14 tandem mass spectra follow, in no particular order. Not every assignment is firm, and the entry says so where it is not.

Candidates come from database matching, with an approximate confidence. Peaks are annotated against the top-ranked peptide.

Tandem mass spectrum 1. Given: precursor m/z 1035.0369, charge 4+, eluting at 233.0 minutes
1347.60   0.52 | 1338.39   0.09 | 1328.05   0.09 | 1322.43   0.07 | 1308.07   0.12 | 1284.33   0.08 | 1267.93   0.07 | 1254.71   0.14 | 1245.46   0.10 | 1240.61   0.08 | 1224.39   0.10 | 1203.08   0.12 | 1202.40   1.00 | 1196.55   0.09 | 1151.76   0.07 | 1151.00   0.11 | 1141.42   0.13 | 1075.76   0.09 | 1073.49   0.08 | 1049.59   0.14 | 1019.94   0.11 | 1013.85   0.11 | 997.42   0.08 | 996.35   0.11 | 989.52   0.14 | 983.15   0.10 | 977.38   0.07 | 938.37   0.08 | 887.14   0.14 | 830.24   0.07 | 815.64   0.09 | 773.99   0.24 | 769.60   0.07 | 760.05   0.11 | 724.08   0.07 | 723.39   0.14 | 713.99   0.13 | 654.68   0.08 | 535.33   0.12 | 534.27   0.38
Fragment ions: y4 534.27, y4 13C 535.33, y9++ 654.68, b12++ 830.24, y17-H2O++ 1049.59, b17++ 1075.76, b19++ 1196.55, b28+++ 1202.40, y20++ 1240.61, b22-H2O++ 1338.39, b22++ 1347.60
Candidate: [+229.1629]-TIQELDRFANQILSYGAELDADHPGFK[+229.1629]DPVYR
Match confidence: 90%
Alternatives: n/a
Precursor error: -4.5 ppm | Protein match: Phenylalanine-4-hydroxylase (Pah, P04176) | Protein positions: 124-155 | Taxon: Rattus norvegicus | Order taken from the database: T1-I12, L13-A17, E18-L19, D20-D22, P24-D28, P29-R32

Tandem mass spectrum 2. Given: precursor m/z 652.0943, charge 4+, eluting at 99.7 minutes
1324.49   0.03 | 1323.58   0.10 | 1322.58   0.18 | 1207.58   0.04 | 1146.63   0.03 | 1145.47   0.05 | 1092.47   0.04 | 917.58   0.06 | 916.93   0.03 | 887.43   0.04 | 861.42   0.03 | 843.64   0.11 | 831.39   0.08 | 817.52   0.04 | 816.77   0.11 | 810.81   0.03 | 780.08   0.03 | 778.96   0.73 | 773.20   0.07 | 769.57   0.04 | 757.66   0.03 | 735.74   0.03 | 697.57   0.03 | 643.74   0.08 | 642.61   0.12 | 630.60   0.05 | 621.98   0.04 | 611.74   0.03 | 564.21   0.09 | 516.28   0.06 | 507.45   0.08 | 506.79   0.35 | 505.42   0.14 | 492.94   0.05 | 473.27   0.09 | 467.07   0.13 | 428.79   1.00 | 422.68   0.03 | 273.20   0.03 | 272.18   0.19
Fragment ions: y2 272.18, y8+++ 467.07, y9+++ 505.42, b3 516.28, y7++ 642.61, y9++ 757.66, b15+++ 778.96, y11++ 843.64, y12++ 916.93, b8 1092.47, b9 1207.58, b10 1322.58, b10 13C 1323.58
Candidate: [+229.1629]-AQSPC[+57.0215]FGDDDPAK[+229.1629]K[+229.1629]EPR
Match confidence: 99%
Alternatives: n/a
Precursor error: -3.6 ppm | Protein match: Secernin-1 (Scrn1, Q6AY84) | Protein positions: 320-336 | Taxon: Rattus norvegicus | Order taken from the database: A1-S3, P4-C5, G7-D8, P11-E15, P16-R17

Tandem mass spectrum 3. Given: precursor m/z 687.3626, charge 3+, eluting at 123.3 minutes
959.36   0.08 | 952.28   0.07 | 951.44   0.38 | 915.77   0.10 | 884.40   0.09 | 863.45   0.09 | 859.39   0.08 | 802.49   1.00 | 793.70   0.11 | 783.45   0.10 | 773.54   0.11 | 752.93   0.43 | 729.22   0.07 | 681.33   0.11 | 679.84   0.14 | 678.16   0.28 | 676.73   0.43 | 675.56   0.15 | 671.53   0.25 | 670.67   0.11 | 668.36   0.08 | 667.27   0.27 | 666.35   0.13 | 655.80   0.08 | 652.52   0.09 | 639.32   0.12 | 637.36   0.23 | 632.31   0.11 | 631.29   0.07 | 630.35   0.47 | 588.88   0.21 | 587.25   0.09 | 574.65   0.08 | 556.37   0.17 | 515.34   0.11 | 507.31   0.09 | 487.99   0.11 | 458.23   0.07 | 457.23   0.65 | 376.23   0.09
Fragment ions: y5 457.23, y5 13C 458.23, b7++ 507.31, y6 556.37, b8++ 588.88, b9-H2O++ 630.35, b9++ 639.32, b4-H2O or y7-H2O 666.35, b10-H2O++ or y13-H2O++ 679.84, b11++ 752.93, y8 783.45, b12++ 802.49, y9 884.40
Candidate: [+229.1629]-AHM[+15.9949]VTLDYTVQVPGAGR
Match confidence: 90%
Alternatives: n/a
Precursor error: -3.1 ppm | Protein match: Glycine N-methyltransferase (Gnmt, P13255) | Protein positions: 214-230 | Taxon: Rattus norvegicus | Order taken from the database: A1-D7, V10-Q11, P13-R17

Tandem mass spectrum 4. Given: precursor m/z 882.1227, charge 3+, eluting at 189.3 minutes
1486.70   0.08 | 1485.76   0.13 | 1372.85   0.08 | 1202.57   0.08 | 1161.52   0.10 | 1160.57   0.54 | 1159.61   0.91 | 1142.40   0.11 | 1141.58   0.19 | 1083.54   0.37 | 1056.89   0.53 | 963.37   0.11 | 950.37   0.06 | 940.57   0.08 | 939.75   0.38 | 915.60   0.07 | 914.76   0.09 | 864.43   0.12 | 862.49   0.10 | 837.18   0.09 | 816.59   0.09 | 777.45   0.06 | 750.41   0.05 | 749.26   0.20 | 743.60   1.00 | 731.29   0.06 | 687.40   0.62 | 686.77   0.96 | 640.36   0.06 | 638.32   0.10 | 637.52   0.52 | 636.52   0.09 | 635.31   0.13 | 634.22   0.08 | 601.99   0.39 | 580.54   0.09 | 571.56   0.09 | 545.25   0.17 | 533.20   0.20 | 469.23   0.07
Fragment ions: y4 533.20, b10++ 545.25, y10++ 580.54, b11++ 601.99, y5 634.22, b4 635.31, b12++ 637.52, b13++ or y12++ 686.77, y6-H2O 731.29, b14++ 743.60, y6 749.26, y6 13C 750.41, y7 862.49, b18-H2O++ 939.75, y8 963.37, b20++ 1056.89, y10-H2O 1141.58, y10-H2O 13C 1142.40, y10 1159.61, y10 13C 1160.57, b11 1202.57, b13 1372.85, b14 1485.76, b14 13C 1486.70
Candidate: [+229.1629]-NSGM[+15.9949]PSGAAAIAVLPVTLDTPM[+15.9949]NR
Match confidence: 90%
Alternatives: n/a
Precursor error: -3.8 ppm | Protein match: Dihydropteridine reductase (Qdpr, P11348) | Protein positions: 165-188 | Taxon: Rattus norvegicus | Order taken from the database: N1-M4, P5-A10, P15-V16, P21-R24

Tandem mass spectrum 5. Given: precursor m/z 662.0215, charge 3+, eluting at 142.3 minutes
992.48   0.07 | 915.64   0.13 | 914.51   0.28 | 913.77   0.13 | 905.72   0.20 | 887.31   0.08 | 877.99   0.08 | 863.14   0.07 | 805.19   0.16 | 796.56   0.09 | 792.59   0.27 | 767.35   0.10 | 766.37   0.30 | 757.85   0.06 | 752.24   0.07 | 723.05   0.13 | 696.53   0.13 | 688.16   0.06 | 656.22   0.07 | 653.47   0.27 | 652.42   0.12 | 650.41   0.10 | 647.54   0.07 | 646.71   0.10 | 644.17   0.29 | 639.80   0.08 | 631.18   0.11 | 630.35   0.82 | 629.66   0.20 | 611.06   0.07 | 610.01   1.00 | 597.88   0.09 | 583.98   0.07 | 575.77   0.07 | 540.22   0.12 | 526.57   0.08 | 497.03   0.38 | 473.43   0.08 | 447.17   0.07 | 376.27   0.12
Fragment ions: y6++ or b6++ 497.03, b2 or b7++ 540.22, y8++ 610.01, parent-H2O+++ 656.22, y10++ 723.05, b4 766.37, b4 13C 767.35, b9++ 792.59, y11++ 796.56, b11++ or y5 905.72
Candidate: [+229.1629]-YFPEPESFK[+229.1629]PER
Match confidence: 99%
Alternatives: n/a
Precursor error: -4.1 ppm | Order taken from the database: P3-E4, P5-K9, P10-R12

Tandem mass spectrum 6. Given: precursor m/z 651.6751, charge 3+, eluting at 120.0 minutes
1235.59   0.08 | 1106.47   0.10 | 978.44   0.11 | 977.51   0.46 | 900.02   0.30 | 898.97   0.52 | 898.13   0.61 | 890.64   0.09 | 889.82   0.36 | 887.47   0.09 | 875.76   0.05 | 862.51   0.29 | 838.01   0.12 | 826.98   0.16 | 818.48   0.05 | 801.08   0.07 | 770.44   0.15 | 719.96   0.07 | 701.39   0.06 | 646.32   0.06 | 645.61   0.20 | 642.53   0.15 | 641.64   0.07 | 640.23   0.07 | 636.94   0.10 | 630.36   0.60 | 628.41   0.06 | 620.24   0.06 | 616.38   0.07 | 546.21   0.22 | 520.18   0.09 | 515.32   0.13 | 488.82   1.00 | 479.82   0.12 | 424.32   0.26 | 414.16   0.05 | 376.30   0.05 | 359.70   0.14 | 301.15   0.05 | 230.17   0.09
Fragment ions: b1 301.15, y3++ 359.70, b2 414.16, y4++ 424.32, y5++ 488.82, b3 515.32, y6++ 546.21, b4-H2O 628.41, b4 646.32, y3-NH3 701.39, y9++ 719.96, y10++ 770.44, y11++ 826.98, b6 862.51, b11++ 889.82, b7 977.51, b7 13C 978.44, b8 1106.47, b9 1235.59
Candidate: [+229.1629]-AITMSEDEEWK[+229.1629]R
Match confidence: 99%
Alternatives: n/a
Precursor error: -2.3 ppm | Protein match: Cytochrome P450 3A18 (Cyp3a18, Q64581) | Protein positions: 117-128 | Taxon: Rattus norvegicus | Order taken from the database: S5-E6, W10-K11

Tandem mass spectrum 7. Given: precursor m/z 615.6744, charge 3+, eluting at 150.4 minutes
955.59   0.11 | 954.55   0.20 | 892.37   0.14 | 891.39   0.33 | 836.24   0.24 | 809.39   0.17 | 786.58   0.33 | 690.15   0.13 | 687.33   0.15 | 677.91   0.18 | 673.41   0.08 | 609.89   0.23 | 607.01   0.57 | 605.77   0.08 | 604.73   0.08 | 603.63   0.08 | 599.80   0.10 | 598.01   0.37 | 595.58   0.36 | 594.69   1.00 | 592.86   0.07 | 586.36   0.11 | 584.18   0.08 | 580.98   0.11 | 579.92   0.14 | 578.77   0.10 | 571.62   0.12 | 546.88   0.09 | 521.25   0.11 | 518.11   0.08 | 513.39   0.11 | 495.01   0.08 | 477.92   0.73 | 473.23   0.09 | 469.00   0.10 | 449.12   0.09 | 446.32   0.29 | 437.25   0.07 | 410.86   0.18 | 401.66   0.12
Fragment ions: y4 473.23, y9++ 477.92, b7++ 495.01, y10++ 513.39, b9++ 579.92, y5 586.36, parent-H2O+++ 609.89, b4 673.41, b11-H2O++ 677.91, y6 687.33, b13++ 786.58, b14++ 836.24, b6 891.39, b6 13C 892.37, y9 954.55, y9 13C 955.59
Candidate: [+229.1629]-DLNTM[+15.9949]APGLTIQAVR
Match confidence: 90%
Alternatives: n/a
Precursor error: -0.8 ppm | Protein match: Erlin-1 (Erlin1, B1WBY7) | Protein positions: 222-236 | Taxon: Rattus norvegicus | Order taken from the database: D1-T4, G8-L9, Q12-A13

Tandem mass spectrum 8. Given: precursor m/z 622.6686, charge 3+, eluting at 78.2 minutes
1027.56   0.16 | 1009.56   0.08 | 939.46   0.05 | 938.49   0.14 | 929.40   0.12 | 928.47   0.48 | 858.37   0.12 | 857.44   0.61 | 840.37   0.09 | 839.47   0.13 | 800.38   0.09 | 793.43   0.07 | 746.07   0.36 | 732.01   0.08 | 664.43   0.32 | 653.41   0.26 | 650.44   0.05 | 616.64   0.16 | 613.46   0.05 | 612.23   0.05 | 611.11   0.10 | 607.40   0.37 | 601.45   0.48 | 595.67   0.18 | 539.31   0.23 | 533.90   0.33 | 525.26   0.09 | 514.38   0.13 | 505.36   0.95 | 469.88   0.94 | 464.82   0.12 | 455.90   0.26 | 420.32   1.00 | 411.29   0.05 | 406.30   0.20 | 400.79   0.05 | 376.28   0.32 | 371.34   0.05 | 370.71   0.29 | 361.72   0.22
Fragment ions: b5++ 370.71, y1 376.28, y4++ 400.79, b6-H2O++ 411.29, b6++ 420.32, y6++ 464.82, b7++ 469.88, b8++ 505.36, y7++ 514.38, b3 525.26, b9++ 533.90, y2 539.31, b10++ 607.40, parent-H2O+++ 616.64, y3 653.41, b11++ 664.43, b12++ 746.07, y4 800.38, b6 839.47, y5 857.44, y5 13C 858.37, y6 928.47, y6 13C 929.40, b7 938.49, b7 13C 939.46, b8 1009.56, y7 1027.56
Candidate: [+229.1629]-SAHSQVVAGM[+15.9949]NYK[+229.1629]
Match confidence: 99%
Alternatives: n/a
Precursor error: -1.7 ppm | Order taken from the database: S1-H3, S4-Q5

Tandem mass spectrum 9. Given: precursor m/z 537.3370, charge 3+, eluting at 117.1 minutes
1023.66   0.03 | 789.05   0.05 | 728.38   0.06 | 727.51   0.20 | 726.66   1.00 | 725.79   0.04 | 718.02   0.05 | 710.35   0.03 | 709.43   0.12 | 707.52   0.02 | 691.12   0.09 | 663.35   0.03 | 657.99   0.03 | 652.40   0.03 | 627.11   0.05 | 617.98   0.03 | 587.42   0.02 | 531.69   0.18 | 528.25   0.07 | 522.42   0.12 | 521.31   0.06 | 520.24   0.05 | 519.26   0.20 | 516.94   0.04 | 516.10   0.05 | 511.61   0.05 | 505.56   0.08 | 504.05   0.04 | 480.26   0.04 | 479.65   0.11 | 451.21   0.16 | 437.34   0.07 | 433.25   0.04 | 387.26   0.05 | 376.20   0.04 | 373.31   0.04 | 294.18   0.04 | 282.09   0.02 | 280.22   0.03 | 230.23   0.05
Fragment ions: b1++ 294.18, y1 376.20, b2++ 387.26, b3++ 451.21, b4++ 479.65, y2-H2O 521.31, y2-NH3 522.42, parent-H2O+++ 531.69, b1 587.42, b6++ 617.98, y3 652.40, y4 709.43, y4 13C 710.35, y6 1023.66
Candidate: [+229.1629]-K[+229.1629]WQGIYK[+229.1629]
Match confidence: 98%
Alternatives: n/a
Precursor error: -4.3 ppm | Order taken from the database: I5-Y6

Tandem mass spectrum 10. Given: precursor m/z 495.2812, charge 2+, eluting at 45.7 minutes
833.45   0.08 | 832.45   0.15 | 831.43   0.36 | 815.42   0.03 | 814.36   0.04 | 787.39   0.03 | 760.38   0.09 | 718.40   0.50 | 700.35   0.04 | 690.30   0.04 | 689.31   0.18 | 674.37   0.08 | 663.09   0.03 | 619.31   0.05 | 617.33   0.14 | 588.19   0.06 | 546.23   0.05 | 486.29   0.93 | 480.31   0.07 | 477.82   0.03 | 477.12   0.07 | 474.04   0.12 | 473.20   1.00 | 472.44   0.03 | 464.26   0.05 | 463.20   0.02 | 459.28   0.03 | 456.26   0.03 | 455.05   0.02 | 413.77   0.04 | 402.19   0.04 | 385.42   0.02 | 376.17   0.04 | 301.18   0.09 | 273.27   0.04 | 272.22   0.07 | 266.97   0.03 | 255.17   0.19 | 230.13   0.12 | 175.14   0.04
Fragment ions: y1 175.14, y2-NH3 255.17, y2 272.22, b1 301.18, b2 402.19, b3 459.28, parent-H2O++ 486.29, b4 546.23, y6 588.19, b5 617.33, y7 689.31, y7 13C 690.30, b6-H2O 700.35, b6 718.40, a7 787.39, b7 815.42
Candidate: [+229.1629]-ATGSATPR
Match confidence: 99%
Alternatives: n/a
Precursor error: -2.6 ppm | Protein match: H1.3 linker histone, cluster member (H4f3, M0R7B4) | Protein positions: 142-149 | Taxon: Rattus norvegicus | Order taken from the database: none

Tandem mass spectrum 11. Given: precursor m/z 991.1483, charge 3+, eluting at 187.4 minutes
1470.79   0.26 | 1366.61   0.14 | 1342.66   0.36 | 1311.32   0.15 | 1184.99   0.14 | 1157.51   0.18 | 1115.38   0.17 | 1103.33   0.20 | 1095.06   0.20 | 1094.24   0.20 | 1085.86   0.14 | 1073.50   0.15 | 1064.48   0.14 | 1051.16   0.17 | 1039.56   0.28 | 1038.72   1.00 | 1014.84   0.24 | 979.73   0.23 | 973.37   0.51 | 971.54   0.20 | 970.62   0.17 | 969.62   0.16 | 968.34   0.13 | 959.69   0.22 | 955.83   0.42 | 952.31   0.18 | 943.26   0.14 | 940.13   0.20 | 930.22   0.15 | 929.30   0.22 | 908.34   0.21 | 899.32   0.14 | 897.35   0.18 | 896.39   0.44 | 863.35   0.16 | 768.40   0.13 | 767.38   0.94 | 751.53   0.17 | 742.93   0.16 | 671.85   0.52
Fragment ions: b9++ 671.85, y10++ 751.53, y4 767.38, y4 13C 768.40, y5 896.39, y5 13C 897.35, b13++ 908.34, y13++ 929.30, b6 952.31, b14-H2O++ 955.83, b15++ 1038.72, b16++ 1103.33, b7 1115.38, y7 1157.51, b9 1342.66, b10 1470.79
Candidate: [+42.0106]-M[+15.9949]NFSGK[+229.1629]YQVQSQENFEPFM[+15.9949]K[+229.1629]
Match confidence: 90%
Alternatives: n/a
Precursor error: -2.3 ppm | Protein match: Fatty acid-binding protein, liver (Fabp1, P02692) | Protein positions: 1-20 | Taxon: Rattus norvegicus | Order taken from the database: M1-K6, Q8-V9, S11-E13, N14-F15, P17-K20

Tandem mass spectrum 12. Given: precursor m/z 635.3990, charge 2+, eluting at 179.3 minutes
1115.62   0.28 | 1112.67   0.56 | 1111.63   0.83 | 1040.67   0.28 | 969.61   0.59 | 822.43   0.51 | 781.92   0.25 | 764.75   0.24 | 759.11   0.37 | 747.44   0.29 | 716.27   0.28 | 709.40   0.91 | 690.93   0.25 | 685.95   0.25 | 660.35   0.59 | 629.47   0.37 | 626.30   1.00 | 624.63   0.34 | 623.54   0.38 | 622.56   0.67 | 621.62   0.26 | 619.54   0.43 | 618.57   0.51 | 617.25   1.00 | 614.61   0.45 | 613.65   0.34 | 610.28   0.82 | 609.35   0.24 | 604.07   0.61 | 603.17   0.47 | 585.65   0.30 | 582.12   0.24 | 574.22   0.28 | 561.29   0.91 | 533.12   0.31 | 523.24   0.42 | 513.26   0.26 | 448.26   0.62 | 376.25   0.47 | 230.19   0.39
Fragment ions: y1 376.25, b2 448.26, y2 523.24, b3 561.29, y3 610.28, parent-H2O++ 626.30, b4 660.35, y4 709.40, b5 747.44, y5 822.43, y6 969.61
Candidate: [+229.1629]-AFIVSFK[+229.1629]
Match confidence: 99%
Alternatives: n/a
Precursor error: -5.0 ppm | Protein match: Phosphopantothenate--cysteine ligase (Ppcs, D4A6X7) | Protein positions: 225-231 | Taxon: Rattus norvegicus | Order taken from the database: none

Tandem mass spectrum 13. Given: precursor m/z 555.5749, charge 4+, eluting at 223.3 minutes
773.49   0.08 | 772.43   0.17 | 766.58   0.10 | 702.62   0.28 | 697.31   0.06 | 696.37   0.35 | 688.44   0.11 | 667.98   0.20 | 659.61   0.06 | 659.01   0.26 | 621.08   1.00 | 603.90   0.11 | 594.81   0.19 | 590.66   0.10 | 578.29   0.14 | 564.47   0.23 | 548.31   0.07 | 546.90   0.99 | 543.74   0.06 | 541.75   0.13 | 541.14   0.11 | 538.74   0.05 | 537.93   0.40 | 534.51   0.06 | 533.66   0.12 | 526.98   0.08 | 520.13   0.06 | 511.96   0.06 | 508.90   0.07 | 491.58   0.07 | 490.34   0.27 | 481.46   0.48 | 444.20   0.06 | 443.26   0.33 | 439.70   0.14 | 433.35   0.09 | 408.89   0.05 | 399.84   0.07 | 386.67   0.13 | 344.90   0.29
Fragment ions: y5++ 344.90, y6++ 408.89, y2 433.35, b7++ 443.26, y3 490.34, y8++ 546.90, b9++ 564.47, y9++ 603.90, b10++ 621.08, y10-H2O++ 659.01, y10++ 667.98, y5 688.44, b11++ 702.62, b12++ 766.58
Candidate: [+229.1629]-STVAALLQNLYQPTGGK[+229.1629]
Match confidence: 99%
Alternatives: n/a
Precursor error: -1.0 ppm | Order taken from the database: S1-L7, P13-T14, G16-K17

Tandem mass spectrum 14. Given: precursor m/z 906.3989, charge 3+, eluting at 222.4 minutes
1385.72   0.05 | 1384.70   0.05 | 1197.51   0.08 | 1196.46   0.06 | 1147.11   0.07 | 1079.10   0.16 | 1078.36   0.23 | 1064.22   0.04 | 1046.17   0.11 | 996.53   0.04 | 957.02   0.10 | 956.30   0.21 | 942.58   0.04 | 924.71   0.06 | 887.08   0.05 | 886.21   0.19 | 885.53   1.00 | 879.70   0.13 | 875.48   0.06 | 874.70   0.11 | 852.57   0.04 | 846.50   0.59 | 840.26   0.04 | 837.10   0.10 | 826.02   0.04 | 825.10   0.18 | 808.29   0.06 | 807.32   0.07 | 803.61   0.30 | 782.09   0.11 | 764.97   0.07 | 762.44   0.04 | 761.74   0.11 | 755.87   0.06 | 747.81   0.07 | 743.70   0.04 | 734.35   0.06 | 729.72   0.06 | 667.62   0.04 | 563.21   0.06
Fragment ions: y4 563.21, y10++ 667.62, b4-H2O 734.35, b10++ 761.74, y6 807.32, b18+++ 846.50, y13-H2O++ 852.57, b12++ 874.70, b13++ 956.30, b6 996.53, b15++ 1078.36, y9 1196.46, b9 1384.70
Candidate: [+229.1629]-FVEM[+15.9949]LMWSDHPEYPFHDEY
Match confidence: 45%
Alternatives: [+229.1629]-FVEMLM[+15.9949]WSDHPEYPFHDEY [40%]
Positional isomers that this scan does not fully resolve.
Protein match: Aldo-keto reductase family 1 member D1 (Akr1d1, P31210) | Protein positions: 308-326 | Taxon: Rattus norvegicus

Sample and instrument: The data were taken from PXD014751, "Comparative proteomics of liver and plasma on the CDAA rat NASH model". In terms of species, the sample is from Rattus norvegicus. Experimental condition: strain: Han Wistar (RjHan:WI); time: 12 weeks on diet; diet: CDAA and CSAA animals mixed in one TMT plex. Cleavage enzyme: trypsin. The measurements used Orbitrap Fusion Lumos as the mass spectrometer and CID for fragmentation. Expect fragment mass errors of up to 0.5 m/z.